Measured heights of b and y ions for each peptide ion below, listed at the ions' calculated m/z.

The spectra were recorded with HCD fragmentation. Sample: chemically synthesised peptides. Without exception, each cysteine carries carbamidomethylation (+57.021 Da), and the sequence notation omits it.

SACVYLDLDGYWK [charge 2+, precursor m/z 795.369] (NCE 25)
147.113;76 <y1> | 159.076;53 <b2>
319.107;451 <b3> | 333.192;132 <y2>
418.175;249 <b4> | 496.255;37 <y3>
553.277;129 <y4> | 581.239;118 <b5>
668.304;123 <y5> | 694.323;46 <b6>
716.334;224 <y11(2+)> | 781.388;138 <y6>
809.350;29 <b7> | 896.415;430 <y7>
922.434;15 <b8> | 1009.499;475 <y8>
1037.461;12 <b9> | 1172.562;999 <y9>
1271.631;325 <y10> | 1431.661;32 <y11>

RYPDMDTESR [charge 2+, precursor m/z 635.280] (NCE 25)
175.119;186 <y1> | 262.151;999 <y2>
320.172;102 <b2> | 492.241;834 <y4>
532.251;671 <b4> | 738.309;725 <y6>
778.319;595 <b6> | 950.388;147 <y8>
1095.441;86 <b9> | 1113.452;185 <y9>

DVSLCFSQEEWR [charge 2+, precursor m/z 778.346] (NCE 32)
175.119;433 <y1> | 215.103;318 <b2>
302.135;263 <b3> | 361.198;183 <y2>
415.219;87 <b4> | 490.241;137 <y3>
571.240;79 <y8(2+)> | 619.283;144 <y4>
747.342;126 <y5> | 834.374;587 <y6>
981.442;571 <y7> | 1141.473;999 <y8>
1254.557;157 <y9> | 1341.589;299 <y10>

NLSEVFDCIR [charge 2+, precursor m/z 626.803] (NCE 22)
175.119;59 <y1> | 228.134;643 <b2>
288.203;18 <y2> | 315.166;82 <b3>
405.202;6 <y6(2+)> | 444.209;111 <b4>
448.234;53 <y3> | 469.724;4 <y7(2+)>
513.240;53 <y8(2+)> | 543.277;138 <b5>
563.261;148 <y4> | 569.782;31 <y9(2+)>
690.346;27 <b6> | 710.329;478 <y5>
805.373;12 <b7> | 809.397;291 <y6>
938.440;250 <y7> | 965.403;6 <b8>
1025.472;999 <y8> | 1078.487;18 <b9>
1138.556;7 <y9>

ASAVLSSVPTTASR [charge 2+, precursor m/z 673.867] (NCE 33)
159.076;39 <b2> | 175.119;42 <y1>
230.114;196 <b3> | 262.151;15 <y2>
329.182;280 <b4> | 333.188;19 <y3>
434.236;12 <y4> | 442.266;68 <b5>
529.298;23 <b6> | 535.283;27 <y5>
632.336;924 <y6> | 731.405;194 <y7>
818.437;381 <y8> | 905.469;999 <y9>
1018.553;720 <y10> | 1117.621;58 <y11>
1188.658;13 <y12>

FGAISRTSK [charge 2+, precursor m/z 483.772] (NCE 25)
147.113;144 <y1> | 205.097;679 <b2>
234.145;70 <y2> | 276.134;711 <b3>
335.193;56 <y3> | 346.208;106 <y6(2+)>
367.203;10 <b7(2+)> | 381.727;649 <y7(2+)>
389.218;94 <b4> | 410.238;729 <y8(2+)>
476.250;20 <b5> | 491.294;97 <y4>
578.326;999 <y5> | 632.352;64 <b6>
691.410;612 <y6> | 733.399;58 <b7>
762.447;412 <y7> | 819.468;574 <y8>
820.431;138 <b8>

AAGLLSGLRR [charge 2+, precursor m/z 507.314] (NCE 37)
143.081;397 <b2> | 175.119;913 <y1>
200.103;999 <b3> | 294.682;96 <y5(2+)>
313.187;357 <b4> | 331.220;37 <y2>
351.224;200 <y6(2+)> | 407.767;168 <y7(2+)>
420.259;13 <b9(2+)> | 426.271;41 <b5>
436.277;466 <y8(2+)> | 444.304;21 <y3>
471.796;396 <y9(2+)> | 501.326;148 <y4>
513.303;14 <b6> | 588.358;432 <y5>
701.442;308 <y6> | 814.526;27 <y7>
839.510;139 <b9> | 871.547;92 <y8>
942.584;12 <y9>

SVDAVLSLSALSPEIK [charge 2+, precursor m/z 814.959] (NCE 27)
147.113;94 <y1> | 187.108;143 <b2>
260.197;145 <y2> | 302.135;309 <b3>
373.172;755 <b4> | 472.240;447 <b5>
486.292;883 <y4> | 573.324;621 <y5>
585.324;164 <b6> | 672.356;97 <b7>
686.408;285 <y6> | 757.445;410 <y7>
785.440;54 <b8> | 844.477;918 <y8>
872.472;36 <b9> | 957.562;437 <y9>
1044.594;990 <y10> | 1056.594;57 <b11>
1143.626;59 <b12> | 1157.678;999 <y11>
1256.746;184 <y12> | 1327.783;57 <y13>
1442.810;91 <y14>

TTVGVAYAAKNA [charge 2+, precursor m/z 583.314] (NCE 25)
203.103;475 <b2> | 204.098;205 <y2>
302.171;69 <b3> | 332.193;198 <y3>
359.193;250 <b4> | 403.230;185 <y4>
404.222;33 <y8(2+)> | 432.732;8 <y9(2+)>
458.261;216 <b5> | 474.267;255 <y5>
481.769;35 <b10(2+)> | 482.267;249 <y10(2+)>
529.298;100 <b6> | 532.790;27 <y11(2+)>
538.790;103 <b11(2+)> | 637.330;545 <y6>
692.361;71 <b7> | 708.367;953 <y7>
763.398;48 <b8> | 807.436;178 <y8>
834.436;71 <b9> | 864.457;999 <y9>
962.531;85 <b10> | 963.526;648 <y10>
1064.573;21 <y11> | 1076.573;10 <b11>

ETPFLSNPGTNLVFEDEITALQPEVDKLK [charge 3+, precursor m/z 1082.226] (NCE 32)
147.113;32 <y1> | 231.098;53 <b2>
260.197;43 <y2> | 328.150;32 <b3>
388.292;118 <y3> | 475.219;74 <b4>
503.319;91 <y4> | 535.316;17 <y9(2+)>
588.303;70 <b5> | 602.387;76 <y5>
621.359;35 <y11(2+)> | 675.335;38 <b6>
731.430;24 <y6> | 789.378;44 <b7>
828.483;999 <y7> | 864.457;20 <y15(2+)>
937.991;36 <y16(2+)> | 956.541;178 <y8>
987.525;27 <y17(2+)> | 1044.067;19 <y18(2+)>
1069.625;223 <y9> | 1101.089;26 <y19(2+)>
1140.662;278 <y10> | 1151.612;24 <y20(2+)>
1180.123;23 <y21(2+)> | 1228.650;565 <y22(2+)>
1241.710;353 <y11> | 1271.627;16 <b12>
1285.671;60 <y23(2+)> | 1329.187;124 <y24(2+)>
1354.794;98 <y12> | 1370.695;34 <b13>
1385.729;23 <y25(2+)> | 1483.837;85 <y13>
1507.790;24 <y27(2+)> | 1598.864;76 <y14>
1727.906;70 <y15> | 1874.975;130 <y16>
1974.043;51 <y17>

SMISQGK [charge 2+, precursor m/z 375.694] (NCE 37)
147.113;748 <y1> | 204.134;980 <y2>
219.080;201 <b2> | 332.193;248 <y3>
419.225;999 <y4> | 532.309;456 <y5>

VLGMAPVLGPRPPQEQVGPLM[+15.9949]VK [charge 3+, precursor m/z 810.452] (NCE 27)
147.113;9 <y1> | 213.160;140 <b2>
246.181;10 <y2> | 270.181;166 <b3>
302.180;5 <y5(2+)> | 393.217;8 <y3>
401.222;47 <b4> | 472.259;142 <b5>
569.312;24 <b6> | 603.353;18 <y5>
660.375;49 <y6> | 668.380;24 <b7>
669.858;13 <y12(2+)> | 759.443;16 <y7>
781.464;36 <b8> | 796.435;95 <y14(2+)>
824.946;279 <y15(2+)> | 838.486;10 <b9>
881.488;151 <y16(2+)> | 931.022;36 <y17(2+)>
979.548;999 <y18(2+)> | 1015.067;221 <y19(2+)>
1080.587;39 <y20(2+)> | 1109.098;329 <y21(2+)>
1165.640;16 <y22(2+)>

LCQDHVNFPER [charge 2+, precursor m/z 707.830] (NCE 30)
175.119;505 <y1> | 274.122;544 <b2>
401.214;726 <y3> | 548.283;146 <y4>
651.288;911 <y10(2+)> | 654.266;238 <b5>
662.326;999 <y5> | 753.335;243 <b6>
761.394;292 <y6> | 898.453;694 <y7>
1013.480;564 <y8> | 1014.446;221 <b8>
1141.538;571 <y9>